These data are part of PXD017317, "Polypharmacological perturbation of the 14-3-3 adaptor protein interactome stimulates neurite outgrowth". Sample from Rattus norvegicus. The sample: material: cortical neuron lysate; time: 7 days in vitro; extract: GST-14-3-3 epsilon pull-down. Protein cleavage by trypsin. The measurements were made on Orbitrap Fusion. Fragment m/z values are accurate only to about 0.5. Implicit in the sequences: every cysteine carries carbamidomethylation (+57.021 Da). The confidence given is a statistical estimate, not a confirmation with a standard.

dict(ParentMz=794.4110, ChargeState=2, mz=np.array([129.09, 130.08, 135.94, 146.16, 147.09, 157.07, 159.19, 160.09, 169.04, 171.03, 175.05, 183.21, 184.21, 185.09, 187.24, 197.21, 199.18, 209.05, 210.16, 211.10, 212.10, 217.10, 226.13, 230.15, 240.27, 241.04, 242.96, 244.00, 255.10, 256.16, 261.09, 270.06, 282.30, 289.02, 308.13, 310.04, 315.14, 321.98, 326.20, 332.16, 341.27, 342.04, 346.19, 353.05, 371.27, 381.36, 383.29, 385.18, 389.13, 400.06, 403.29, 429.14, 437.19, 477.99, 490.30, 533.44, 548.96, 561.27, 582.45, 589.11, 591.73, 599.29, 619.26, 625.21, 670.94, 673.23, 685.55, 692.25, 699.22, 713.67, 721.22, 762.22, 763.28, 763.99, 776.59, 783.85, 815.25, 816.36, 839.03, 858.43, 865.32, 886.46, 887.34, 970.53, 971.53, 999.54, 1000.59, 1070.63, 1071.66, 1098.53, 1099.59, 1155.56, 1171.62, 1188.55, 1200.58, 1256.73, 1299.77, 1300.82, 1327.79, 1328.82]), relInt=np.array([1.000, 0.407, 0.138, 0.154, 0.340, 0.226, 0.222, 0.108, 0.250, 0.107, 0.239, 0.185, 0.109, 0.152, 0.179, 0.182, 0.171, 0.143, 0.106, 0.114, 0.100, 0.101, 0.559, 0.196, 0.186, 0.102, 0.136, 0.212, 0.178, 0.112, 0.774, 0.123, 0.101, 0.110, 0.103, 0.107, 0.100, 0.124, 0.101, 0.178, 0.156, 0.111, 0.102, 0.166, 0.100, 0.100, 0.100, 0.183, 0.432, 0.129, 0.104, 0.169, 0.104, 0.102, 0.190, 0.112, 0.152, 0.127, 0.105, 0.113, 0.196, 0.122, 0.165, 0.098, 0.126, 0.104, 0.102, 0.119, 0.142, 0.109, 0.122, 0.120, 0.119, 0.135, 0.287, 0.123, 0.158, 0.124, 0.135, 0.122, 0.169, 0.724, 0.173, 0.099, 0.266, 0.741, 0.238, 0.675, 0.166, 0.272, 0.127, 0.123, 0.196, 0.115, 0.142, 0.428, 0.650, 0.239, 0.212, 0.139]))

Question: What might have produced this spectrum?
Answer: [+42.0106]-MSSDRPVALVTGANK, 99%

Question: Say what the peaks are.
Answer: y1 (147.09), y3 (332.16), y4 (389.13), y5 (490.30), b5 (619.26), b7 (815.25), b8 (886.46), b9 (999.54), b10 (1098.53), b12 (1256.73), y1-H2O (129.09), y3-NH3 (315.14), y4-H2O (371.27), b6-NH3 (699.22), a1 (146.16), y2 or b2 (261.09), y13 or b13 (1327.79), b8 isotope (887.34), b9 isotope (1000.59), b10 isotope (1099.59)

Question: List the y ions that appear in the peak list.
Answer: y1, y3, y4 and y5.